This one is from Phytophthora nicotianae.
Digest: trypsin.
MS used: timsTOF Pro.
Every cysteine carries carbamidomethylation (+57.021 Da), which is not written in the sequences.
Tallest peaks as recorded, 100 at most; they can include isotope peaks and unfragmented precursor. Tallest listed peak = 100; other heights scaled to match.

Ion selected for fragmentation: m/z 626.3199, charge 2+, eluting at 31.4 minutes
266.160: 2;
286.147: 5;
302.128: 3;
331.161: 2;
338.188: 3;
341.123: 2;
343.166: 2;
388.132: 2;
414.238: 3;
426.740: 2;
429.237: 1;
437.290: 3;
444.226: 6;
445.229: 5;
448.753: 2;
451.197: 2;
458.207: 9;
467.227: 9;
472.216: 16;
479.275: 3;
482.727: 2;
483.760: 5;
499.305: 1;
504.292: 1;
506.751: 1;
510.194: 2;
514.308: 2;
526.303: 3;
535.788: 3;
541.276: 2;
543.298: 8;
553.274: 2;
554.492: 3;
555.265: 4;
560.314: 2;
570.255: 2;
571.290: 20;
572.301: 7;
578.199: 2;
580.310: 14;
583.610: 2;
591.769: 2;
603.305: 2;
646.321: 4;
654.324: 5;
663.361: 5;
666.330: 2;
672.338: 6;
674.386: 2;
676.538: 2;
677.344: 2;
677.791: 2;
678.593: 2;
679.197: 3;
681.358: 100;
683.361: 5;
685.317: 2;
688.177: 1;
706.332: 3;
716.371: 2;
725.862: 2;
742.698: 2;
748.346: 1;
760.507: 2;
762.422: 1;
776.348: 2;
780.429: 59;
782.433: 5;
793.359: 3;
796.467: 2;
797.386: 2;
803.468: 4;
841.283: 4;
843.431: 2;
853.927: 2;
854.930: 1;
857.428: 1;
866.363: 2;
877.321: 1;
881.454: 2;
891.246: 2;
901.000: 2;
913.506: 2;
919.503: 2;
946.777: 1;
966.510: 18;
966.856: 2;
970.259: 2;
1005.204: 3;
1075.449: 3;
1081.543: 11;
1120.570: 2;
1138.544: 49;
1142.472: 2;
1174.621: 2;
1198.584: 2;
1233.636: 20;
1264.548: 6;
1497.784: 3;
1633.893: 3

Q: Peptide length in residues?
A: It contains 10 residues.

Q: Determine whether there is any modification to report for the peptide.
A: Yes. What should be reported: deamidation on N3.

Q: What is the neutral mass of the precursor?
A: The neutral mass is 1250.625 Da, from (m/z − 1.00728) × 2.

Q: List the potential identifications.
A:
1. IGN(deam)WVTLEYR (secure, 99%)

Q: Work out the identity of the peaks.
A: {"338.188": "y2", "444.226": "a4", "458.207": "GN(deam)WV internal", "467.227": "y3", "472.216": "b4", "483.760": "y7^2+", "541.276": "y8^2+", "543.298": "a5", "553.274": "b5-H2O", "571.290": "b5", "580.310": "y4", "654.324": "b6-H2O", "663.361": "y5-H2O", "672.338": "b6", "681.358": "y5", "762.422": "y6-H2O", "780.429": "y6", "966.510": "y7", "1081.543": "y8", "1138.544": "y9"}

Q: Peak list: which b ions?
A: b4, b5 and b6.

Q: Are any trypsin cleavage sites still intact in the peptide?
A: There are none.

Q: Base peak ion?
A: You are looking at y5 at m/z 681.358, which corresponds to the last 5 residues (TLEYR), charge 1+.

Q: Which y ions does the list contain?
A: y2, y3, y4, y5, y6, y7, y8 and y9.